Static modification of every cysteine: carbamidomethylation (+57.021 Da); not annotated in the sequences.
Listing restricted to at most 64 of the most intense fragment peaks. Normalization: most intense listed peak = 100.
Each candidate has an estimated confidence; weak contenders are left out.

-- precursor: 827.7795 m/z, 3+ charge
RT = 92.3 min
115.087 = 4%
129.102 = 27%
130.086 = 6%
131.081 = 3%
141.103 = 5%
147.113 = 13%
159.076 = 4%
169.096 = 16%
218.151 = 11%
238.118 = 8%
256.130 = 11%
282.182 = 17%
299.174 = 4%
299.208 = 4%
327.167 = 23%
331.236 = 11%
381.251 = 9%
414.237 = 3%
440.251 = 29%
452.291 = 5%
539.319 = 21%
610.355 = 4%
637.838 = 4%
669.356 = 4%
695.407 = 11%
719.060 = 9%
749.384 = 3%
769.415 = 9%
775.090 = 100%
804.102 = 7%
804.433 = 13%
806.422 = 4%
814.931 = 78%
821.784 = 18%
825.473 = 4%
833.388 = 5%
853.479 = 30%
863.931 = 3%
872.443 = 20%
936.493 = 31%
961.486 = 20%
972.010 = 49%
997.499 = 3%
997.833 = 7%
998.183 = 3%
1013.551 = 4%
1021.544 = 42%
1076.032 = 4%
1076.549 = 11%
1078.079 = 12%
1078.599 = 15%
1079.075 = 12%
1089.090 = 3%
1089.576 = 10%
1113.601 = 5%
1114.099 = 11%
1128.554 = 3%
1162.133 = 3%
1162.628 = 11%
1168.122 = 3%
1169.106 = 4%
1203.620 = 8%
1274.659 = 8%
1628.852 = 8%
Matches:
- ASPALVAKDPGTVANKKEEEDLAK [99%]
PTMs: none; Elemental formula: C107H181N29O38; Monoisotopic mass: 2480.3122 Da; Precursor error: +1.8 ppm; Share of listed intensity explained: 85%; Source protein: Signal transducing adapter molecule 1 (STAM, Q92783); Protein positions: 155-178; Precursor neutral mass: 2480.317 Da; Order taken from the database: P10-V13, E18-D21
What each peak is:
115.087 = 4% = unassigned
129.102 = 27% = y1-18
130.086 = 6% = y1-17
131.081 = 3% = a2
141.103 = 5% = PA-28 internal
147.113 = 13% = y1
159.076 = 4% = b2
169.096 = 16% = PA internal
218.151 = 11% = y2
238.118 = 8% = b3-18
256.130 = 11% = b3
282.182 = 17% = PAL internal
299.174 = 4% = a4
299.208 = 4% = VAK internal
327.167 = 23% = b4
331.236 = 11% = y3
381.251 = 9% = PALV internal
414.237 = 3% = VAKD internal
440.251 = 29% = b5
452.291 = 5% = PALVA internal
539.319 = 21% = b6
610.355 = 4% = b7
637.838 = 4% = y11^2
669.356 = 4% = unassigned
695.407 = 11% = unassigned
719.060 = 9% = unassigned
749.384 = 3% = unassigned
769.415 = 9% = unassigned
775.090 = 100% = y22^3
804.102 = 7% = y23^3
804.433 = 13% = y23^3+i
806.422 = 4% = y15-17^2
814.931 = 78% = y15^2
821.784 = 18% = precursor-18^3
825.473 = 4% = unassigned
833.388 = 5% = y7
853.479 = 30% = b9
863.931 = 3% = y16-17^2
872.443 = 20% = y16^2
936.493 = 31% = y17^2
961.486 = 20% = y8
972.010 = 49% = y18^2
997.499 = 3% = unassigned
997.833 = 7% = unassigned
998.183 = 3% = unassigned
1013.551 = 4% = unassigned
1021.544 = 42% = y19^2
1076.032 = 4% = unassigned
1076.549 = 11% = unassigned
1078.079 = 12% = y20^2
1078.599 = 15% = unassigned
1079.075 = 12% = unassigned
1089.090 = 3% = unassigned
1089.576 = 10% = y9
1113.601 = 5% = y21^2
1114.099 = 11% = y21^2+i
1128.554 = 3% = unassigned
1162.133 = 3% = y22^2
1162.628 = 11% = unassigned
1168.122 = 3% = b23^2
1169.106 = 4% = unassigned
1203.620 = 8% = y10
1274.659 = 8% = y11
1628.852 = 8% = y15

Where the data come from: Origin (species): Homo sapiens. Experimental condition: strain: HCC1143; material: cells; extract: HLA class I bound peptides (immunoprecipitation); method: Q Exactive. MS2 fragmentation method: HCD.